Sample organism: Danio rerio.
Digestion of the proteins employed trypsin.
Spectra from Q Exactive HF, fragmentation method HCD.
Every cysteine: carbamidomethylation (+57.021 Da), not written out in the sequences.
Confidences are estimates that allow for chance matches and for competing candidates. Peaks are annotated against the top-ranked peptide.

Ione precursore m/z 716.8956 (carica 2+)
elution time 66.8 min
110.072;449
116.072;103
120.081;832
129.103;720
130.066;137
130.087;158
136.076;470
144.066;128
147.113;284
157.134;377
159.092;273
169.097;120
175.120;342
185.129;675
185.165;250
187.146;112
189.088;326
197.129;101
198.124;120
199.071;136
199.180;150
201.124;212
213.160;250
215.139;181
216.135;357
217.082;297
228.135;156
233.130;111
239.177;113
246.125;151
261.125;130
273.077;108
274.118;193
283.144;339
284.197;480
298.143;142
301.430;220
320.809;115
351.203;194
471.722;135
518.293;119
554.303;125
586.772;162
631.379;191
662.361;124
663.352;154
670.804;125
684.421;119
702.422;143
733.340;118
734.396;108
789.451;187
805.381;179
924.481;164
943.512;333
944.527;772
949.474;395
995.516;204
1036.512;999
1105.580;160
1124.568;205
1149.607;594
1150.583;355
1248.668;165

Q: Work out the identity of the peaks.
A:
mz,ion
175.120,y1
518.293,y4
631.379,y5
702.422,y6
789.451,y7
949.474,y8
1036.512,y9
1149.607,y10
1248.668,y11
185.129,b2
284.197,b3
157.134,a2

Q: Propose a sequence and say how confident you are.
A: AIVLSCSALETLR
Match confidence: 0.99

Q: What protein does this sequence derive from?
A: Reticulon (rtn2a, A0A8M2B4B6), residues 343 to 355.

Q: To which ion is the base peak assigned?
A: m/z 1036.512 corresponds to y9, i.e. the last 9 residues (SCSALETLR), charge 1+.

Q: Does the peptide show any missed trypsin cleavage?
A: Zero missed sites.

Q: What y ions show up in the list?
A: y1, y4, y5, y6, y7, y8, y9, y10 and y11.